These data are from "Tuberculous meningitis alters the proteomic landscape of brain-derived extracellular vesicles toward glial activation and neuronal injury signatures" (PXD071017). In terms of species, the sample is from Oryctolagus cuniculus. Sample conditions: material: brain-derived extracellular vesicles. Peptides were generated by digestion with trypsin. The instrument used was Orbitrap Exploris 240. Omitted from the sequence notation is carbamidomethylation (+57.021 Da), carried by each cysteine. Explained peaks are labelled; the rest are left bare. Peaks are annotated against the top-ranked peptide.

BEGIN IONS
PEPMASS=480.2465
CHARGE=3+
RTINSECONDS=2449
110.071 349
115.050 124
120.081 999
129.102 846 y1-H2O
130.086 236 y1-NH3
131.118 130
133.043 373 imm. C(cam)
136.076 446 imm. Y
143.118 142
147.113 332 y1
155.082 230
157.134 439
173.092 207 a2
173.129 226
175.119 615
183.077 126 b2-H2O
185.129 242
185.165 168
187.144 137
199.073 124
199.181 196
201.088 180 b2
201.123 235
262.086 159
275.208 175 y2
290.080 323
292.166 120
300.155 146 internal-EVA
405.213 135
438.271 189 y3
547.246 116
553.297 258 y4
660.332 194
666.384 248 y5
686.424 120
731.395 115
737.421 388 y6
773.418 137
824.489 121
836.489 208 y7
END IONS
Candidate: EALCEVALDYKK (99%)
Modified residues: only the fixed ones | Molecular formula: C63H103N15O21S | Calculated monoisotopic mass: 1437.7174 Da | Intensity explained: 43% | Backbone bonds with an ion: 8 of 11 | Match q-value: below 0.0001 | Protein's organism: Oryctolagus cuniculus | Order not shown by the fragments: E1-A2, L3-E5